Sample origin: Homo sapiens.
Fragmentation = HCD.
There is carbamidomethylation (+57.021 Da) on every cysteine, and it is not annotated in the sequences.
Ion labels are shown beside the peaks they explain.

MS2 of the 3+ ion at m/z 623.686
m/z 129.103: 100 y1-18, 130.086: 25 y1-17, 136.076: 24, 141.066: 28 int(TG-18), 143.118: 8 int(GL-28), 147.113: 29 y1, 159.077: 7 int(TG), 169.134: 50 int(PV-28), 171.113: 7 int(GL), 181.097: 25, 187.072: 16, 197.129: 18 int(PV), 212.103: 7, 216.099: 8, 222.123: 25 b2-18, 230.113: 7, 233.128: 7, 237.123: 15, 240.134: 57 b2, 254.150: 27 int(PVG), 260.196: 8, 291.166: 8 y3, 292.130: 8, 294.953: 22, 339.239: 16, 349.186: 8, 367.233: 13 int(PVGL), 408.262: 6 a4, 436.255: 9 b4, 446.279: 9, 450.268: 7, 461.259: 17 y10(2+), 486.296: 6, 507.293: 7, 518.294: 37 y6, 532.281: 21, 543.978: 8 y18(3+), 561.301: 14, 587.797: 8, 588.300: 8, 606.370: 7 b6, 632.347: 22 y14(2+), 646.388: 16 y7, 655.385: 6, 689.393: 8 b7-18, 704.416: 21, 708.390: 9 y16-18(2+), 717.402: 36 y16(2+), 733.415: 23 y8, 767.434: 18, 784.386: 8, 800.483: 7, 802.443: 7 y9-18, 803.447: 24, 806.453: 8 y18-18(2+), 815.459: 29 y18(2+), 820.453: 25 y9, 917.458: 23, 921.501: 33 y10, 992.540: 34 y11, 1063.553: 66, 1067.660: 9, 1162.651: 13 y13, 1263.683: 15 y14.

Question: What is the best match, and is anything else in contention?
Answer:
1) [-17.0265]-QKPVGLTGLATSSKGGIGSK	99%